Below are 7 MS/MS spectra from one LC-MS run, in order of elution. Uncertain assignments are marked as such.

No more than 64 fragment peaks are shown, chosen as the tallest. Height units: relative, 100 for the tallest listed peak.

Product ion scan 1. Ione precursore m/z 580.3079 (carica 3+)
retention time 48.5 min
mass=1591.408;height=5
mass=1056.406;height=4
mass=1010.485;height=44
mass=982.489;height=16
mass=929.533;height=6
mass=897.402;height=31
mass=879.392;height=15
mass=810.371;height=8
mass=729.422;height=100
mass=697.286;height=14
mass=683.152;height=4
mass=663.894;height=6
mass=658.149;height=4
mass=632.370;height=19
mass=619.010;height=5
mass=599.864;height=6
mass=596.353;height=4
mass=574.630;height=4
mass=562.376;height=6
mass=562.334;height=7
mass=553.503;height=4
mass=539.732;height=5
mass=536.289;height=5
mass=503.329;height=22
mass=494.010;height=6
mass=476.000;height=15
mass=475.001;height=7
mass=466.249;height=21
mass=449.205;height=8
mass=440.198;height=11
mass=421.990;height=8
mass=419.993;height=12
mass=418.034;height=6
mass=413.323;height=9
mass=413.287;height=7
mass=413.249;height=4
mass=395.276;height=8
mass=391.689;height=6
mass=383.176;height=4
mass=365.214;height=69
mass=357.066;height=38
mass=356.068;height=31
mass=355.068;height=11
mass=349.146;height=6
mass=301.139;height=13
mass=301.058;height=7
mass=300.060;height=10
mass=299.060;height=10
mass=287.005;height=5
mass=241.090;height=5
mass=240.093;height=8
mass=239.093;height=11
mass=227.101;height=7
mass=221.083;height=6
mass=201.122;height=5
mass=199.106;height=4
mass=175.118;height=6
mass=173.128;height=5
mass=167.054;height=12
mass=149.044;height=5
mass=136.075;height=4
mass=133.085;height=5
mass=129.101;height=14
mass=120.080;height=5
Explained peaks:
  175.118 y_1 +R
  503.329 y_4 +SLK
  632.370 y_5 +E
  729.422 y_6 +P
  365.214 y_6 2+
  929.533 y_8 +SL
  599.864 y_10 2+ +RI
  663.894 y_11 2+ +Q
  697.286 b_6
  349.146 b_6 2+
  810.371 b_7 +I
  897.402 b_8 +S
  449.205 b_8 2+
  1010.485 b_9 +L
  879.392 b_8-H2O
  440.198 b_8-H2O 2+
  982.489 a_9
  574.630 parent-NH3 3+
  173.128 int IS-CO
  199.106 int PE-CO
  201.122 int IS
  227.101 int PE
Likeliest peptide: [Gln->pyro-Glu]-QDGEQRISLPESLKR
Chance of being right: 99%
Could also be: none found

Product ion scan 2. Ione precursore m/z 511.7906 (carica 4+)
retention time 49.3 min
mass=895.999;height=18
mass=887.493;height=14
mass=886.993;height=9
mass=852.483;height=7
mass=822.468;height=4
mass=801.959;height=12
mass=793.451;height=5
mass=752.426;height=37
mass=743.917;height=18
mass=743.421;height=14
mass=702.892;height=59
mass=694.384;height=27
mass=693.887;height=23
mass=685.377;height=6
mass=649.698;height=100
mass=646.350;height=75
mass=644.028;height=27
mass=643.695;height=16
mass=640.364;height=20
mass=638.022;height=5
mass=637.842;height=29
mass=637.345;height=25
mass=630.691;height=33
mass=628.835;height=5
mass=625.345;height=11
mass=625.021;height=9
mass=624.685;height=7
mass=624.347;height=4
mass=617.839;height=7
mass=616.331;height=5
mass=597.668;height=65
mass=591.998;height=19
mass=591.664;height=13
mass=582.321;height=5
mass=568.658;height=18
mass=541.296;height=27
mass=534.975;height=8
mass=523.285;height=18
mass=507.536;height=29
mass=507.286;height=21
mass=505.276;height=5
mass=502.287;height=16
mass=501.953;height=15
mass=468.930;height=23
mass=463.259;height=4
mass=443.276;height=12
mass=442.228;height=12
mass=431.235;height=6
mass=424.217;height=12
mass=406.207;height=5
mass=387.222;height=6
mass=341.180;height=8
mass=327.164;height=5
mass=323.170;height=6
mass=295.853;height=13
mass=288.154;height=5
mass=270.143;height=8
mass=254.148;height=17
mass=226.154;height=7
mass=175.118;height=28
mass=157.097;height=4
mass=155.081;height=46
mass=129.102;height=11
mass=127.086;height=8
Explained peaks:
  175.118 y_1 +R
  443.276 y_6 2+
  295.853 y_6 3+
  582.321 y_8 2+ +YD
  617.839 y_9 2+ +A
  646.350 y_10 2+ +G
  431.235 y_10 3+
  702.892 y_11 2+ +L
  468.930 y_11 3+
  752.426 y_12 2+ +V
  501.953 y_12 3+
  801.959 y_13 2+ +V
  534.975 y_13 3+
  852.483 y_14 2+ +T
  568.658 y_14 3+
  895.999 y_15 2+ +S
  597.668 y_15 3+
  630.691 y_16 3+ +V
  649.698 y_17 3+ +G
  155.081 b_2 +PG
  254.148 b_3 +V
  341.180 b_4 +S
  442.228 b_5 +T
  541.296 b_6 +V
  640.364 b_7 +V
  637.345 y_10-H2O 2+
  637.842 y_10-NH3 2+
  693.887 y_11-H2O 2+
  694.384 y_11-NH3 2+
  743.421 y_12-H2O 2+
  743.917 y_12-NH3 2+
  793.451 y_13-NH3 2+
  886.993 y_15-H2O 2+
  887.493 y_15-NH3 2+
  323.170 b_4-H2O
  424.217 b_5-H2O
  523.285 b_6-H2O
  127.086 a_2
  226.154 a_3
  507.286 parent-H2O 4+
  507.536 parent-NH3 4+
  129.102 int GV-CO
  157.097 int GV
  270.143 int VST-H2O
  288.154 int VST
  387.222 int VSTV
  502.287 y_12 3+ M+1
Likeliest peptide: PGVSTVVLGAYDLRRRER
Chance of being right: 99%
Could also be: none found

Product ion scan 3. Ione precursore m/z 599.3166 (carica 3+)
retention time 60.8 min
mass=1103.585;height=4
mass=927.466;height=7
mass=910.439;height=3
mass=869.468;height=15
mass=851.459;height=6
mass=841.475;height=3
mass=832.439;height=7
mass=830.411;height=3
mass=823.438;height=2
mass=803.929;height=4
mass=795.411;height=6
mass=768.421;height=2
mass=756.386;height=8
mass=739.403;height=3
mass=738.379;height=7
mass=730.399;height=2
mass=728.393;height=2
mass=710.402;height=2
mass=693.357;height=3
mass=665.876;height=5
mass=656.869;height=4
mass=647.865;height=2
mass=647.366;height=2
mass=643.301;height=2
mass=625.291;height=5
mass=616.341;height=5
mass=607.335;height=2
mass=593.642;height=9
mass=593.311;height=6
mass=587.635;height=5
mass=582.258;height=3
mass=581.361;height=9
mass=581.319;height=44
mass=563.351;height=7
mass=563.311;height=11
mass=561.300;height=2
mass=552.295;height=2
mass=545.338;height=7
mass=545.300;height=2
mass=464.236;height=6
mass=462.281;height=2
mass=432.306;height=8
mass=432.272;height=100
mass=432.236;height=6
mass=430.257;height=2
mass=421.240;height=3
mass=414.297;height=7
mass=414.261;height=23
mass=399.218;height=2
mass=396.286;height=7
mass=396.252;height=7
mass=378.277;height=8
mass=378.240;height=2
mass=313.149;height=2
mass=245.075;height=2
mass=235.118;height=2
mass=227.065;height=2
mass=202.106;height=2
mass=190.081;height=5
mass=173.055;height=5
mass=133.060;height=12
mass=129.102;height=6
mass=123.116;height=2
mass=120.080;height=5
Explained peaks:
  133.060 y_1 +N
  190.081 y_2 +G
  693.357 y_6
  830.411 y_7 +H
  927.466 y_8 +P
  464.236 y_8 2+
  245.075 b_2 +ED
  643.301 b_5 +LER
  756.386 b_6 +L
  869.468 b_7 +L
  1103.585 b_9 +PH
  552.295 b_9 2+
  616.341 b_10 2+ +K
  665.876 b_11 2+ +V
  739.403 b_12 2+ +F
  803.929 b_13 2+ +E
  832.439 b_14 2+ +G
  173.055 y_2-NH3
  910.439 y_8-NH3
  227.065 b_2-H2O
  625.291 b_5-H2O
  313.149 b_5-H2O 2+
  738.379 b_6-H2O
  851.459 b_7-H2O
  607.335 b_10-H2O 2+
  656.869 b_11-H2O 2+
  730.399 b_12-H2O 2+
  795.411 b_13-NH3 2+
  823.438 b_14-H2O 2+
  728.393 a_6
  841.475 a_7
  593.311 parent-H2O 3+
  593.642 parent-NH3 3+
  462.281 int PHKV
  120.080 Imm-F
Likeliest peptide: EDLERLLPHKVFEGN
Chance of being right: 99%
Could also be: none found

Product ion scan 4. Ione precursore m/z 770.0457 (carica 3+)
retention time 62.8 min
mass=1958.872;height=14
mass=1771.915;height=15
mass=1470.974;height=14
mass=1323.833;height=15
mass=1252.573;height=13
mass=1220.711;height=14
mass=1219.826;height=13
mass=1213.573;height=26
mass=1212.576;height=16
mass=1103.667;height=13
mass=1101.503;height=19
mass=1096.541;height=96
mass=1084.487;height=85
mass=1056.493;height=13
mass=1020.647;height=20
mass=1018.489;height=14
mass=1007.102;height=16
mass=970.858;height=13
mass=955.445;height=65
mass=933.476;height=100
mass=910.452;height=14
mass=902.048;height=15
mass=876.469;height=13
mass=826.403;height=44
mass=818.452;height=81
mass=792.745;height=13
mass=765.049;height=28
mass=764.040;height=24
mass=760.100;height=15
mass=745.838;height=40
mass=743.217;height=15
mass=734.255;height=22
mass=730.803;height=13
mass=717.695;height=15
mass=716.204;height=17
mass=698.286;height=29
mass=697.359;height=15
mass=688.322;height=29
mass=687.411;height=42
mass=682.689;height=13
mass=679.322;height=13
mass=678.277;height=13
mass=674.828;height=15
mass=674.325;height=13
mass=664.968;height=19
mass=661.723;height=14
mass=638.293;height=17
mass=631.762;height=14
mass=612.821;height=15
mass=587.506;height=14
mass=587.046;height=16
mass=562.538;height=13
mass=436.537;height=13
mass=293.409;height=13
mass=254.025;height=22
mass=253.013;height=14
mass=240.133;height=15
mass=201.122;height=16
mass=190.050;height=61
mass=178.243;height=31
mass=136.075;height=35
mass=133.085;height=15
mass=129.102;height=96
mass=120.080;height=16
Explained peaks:
  687.411 y_7
  818.452 y_8 +M
  933.476 y_9 +D
  1096.541 y_10 +Y
  612.821 y_11 2+ +K
  697.359 b_6
  826.403 b_7 +E
  955.445 b_8 +E
  1084.487 b_9 +E
  1212.576 b_10 +K
  688.322 b_11 2+ +Y
  745.838 b_12 2+ +D
  679.322 b_11-H2O 2+
  1056.493 a_9
  764.040 parent-H2O 3+
  201.122 int SL
  136.075 Imm-Y
Likeliest peptide: [Acetyl]-SNPRSLEEEKYDMSGARLAL
Chance of being right: 90%
Could also be: none found

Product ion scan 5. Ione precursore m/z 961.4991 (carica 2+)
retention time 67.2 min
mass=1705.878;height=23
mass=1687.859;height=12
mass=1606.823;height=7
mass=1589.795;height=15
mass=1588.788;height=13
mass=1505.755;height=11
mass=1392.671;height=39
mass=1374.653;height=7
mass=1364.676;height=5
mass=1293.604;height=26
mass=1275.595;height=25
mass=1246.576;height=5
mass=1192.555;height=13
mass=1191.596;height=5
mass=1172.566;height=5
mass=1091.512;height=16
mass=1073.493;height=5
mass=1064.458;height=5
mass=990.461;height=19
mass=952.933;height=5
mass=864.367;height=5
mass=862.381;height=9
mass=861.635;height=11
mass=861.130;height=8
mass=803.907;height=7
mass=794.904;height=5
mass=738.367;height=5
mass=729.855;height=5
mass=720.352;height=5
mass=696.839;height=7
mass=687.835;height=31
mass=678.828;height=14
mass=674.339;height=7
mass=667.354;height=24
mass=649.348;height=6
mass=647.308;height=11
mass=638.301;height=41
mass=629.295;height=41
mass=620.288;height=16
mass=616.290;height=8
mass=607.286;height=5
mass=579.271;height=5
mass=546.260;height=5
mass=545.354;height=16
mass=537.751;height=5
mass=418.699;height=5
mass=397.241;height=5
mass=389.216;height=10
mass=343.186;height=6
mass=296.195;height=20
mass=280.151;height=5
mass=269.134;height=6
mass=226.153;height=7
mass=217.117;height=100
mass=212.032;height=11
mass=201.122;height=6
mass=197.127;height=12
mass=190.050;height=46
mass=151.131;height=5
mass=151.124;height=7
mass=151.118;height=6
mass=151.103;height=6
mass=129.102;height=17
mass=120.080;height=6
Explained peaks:
  217.117 y_2 +PT
  226.153 b_2 +KP
  389.216 b_3 +Y
  990.461 b_8
  1091.512 b_9 +T
  546.260 b_9 2+
  1192.555 b_10 +T
  1293.604 b_11 +T
  647.308 b_11 2+
  1392.671 b_12 +V
  696.839 b_12 2+
  1505.755 b_13 +I
  803.907 b_14 2+ +T
  1705.878 b_15 +V
  1073.493 b_9-H2O
  537.751 b_9-NH3 2+
  1275.595 b_11-H2O
  638.301 b_11-H2O 2+
  1374.653 b_12-H2O
  687.835 b_12-H2O 2+
  1588.788 b_14-H2O
  794.904 b_14-H2O 2+
  1687.859 b_15-H2O
  1364.676 a_12
  197.127 int VP
  201.122 int TV
  120.080 Imm-F
  1589.795 b_14-H2O M+1
Likeliest peptide: KPYPNNFETTTVITVPT
Chance of being right: 99%
Could also be: none found

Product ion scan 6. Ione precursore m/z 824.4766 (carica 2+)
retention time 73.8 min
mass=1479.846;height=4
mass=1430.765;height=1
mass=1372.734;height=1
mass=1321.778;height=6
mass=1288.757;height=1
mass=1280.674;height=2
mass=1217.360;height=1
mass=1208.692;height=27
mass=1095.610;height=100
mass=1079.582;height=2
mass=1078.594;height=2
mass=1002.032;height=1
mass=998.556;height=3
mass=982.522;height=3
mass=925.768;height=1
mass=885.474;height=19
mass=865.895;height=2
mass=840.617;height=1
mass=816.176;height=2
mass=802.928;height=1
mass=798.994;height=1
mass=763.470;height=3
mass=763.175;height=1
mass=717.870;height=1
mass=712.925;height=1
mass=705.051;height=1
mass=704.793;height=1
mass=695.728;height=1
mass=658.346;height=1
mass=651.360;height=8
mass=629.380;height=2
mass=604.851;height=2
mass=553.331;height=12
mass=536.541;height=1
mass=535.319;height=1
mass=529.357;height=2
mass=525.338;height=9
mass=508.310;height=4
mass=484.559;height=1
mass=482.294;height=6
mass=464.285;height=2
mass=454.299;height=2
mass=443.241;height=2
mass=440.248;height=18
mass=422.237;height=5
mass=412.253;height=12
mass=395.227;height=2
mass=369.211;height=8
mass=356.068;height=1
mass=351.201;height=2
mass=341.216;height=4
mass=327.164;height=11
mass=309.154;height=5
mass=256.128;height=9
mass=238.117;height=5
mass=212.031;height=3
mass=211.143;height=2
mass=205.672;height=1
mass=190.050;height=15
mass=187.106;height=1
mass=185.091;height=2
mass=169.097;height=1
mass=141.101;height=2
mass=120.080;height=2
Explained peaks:
  885.474 y_8
  443.241 y_8 2+
  998.556 y_9 +L
  1095.610 y_10 +P
  1208.692 y_11 +L
  604.851 y_11 2+
  1321.778 y_12 +I
  1479.846 y_14 +SA
  169.097 b_2 +AP
  256.128 b_3 +S
  327.164 b_4 +A
  440.248 b_5 +I
  553.331 b_6 +L
  763.470 b_8 +PL
  238.117 b_3-H2O
  309.154 b_4-H2O
  422.237 b_5-H2O
  535.319 b_6-H2O
  141.101 a_2
  412.253 a_5
  525.338 a_6
  185.091 int PS
  187.106 int SV
  211.143 int LP
  369.211 int PSAI
  482.294 int PSAIL
Likeliest peptide: APSAILPLPGQSVERL
Chance of being right: 90%
Could also be: none found

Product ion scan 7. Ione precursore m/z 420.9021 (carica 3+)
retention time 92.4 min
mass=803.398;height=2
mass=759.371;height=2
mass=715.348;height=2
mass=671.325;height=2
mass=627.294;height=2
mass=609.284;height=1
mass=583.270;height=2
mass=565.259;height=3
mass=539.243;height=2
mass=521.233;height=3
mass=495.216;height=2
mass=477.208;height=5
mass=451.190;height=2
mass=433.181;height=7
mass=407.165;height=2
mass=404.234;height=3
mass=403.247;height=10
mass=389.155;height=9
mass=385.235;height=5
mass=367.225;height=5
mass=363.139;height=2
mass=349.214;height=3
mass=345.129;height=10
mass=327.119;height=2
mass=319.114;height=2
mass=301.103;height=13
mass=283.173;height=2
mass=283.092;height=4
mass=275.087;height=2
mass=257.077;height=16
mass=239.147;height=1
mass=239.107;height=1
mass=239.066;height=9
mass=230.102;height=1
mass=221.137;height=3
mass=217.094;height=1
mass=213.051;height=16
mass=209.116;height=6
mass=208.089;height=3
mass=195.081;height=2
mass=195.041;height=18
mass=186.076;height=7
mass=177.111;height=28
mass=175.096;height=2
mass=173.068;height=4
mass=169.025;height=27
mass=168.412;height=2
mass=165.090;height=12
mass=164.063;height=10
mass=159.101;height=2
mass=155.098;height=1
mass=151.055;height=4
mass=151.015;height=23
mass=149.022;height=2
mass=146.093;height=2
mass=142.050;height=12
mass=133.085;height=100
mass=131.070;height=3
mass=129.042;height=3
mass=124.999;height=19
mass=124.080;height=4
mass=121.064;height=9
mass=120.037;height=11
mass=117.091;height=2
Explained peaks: none made
Likeliest peptide: unknown

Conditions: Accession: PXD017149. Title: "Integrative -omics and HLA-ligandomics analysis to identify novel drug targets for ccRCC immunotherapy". Species: Homo sapiens. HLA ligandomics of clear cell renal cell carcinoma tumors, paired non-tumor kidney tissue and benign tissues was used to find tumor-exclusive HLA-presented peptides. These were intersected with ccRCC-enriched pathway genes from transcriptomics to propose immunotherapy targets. HLA class I (W6/32) and class II (Tü39, L243) peptide complexes immunoaffinity purified from tissue; peptides analysed by reversed-phase nanoLC-MS/MS on LTQ Orbitrap, five technical replicates per sample; Proteome Discoverer search, unspecific cleavage, 5% FDR. The sample: material: tumor tissue; clinical group: clear cell renal cell carcinoma; extract: HLA class II peptides (Tü39 and L243 immunoprecipitation). Proteolytic digestion was not part of the sample preparation. Recorded with HCD fragmentation (instrument: LTQ Orbitrap).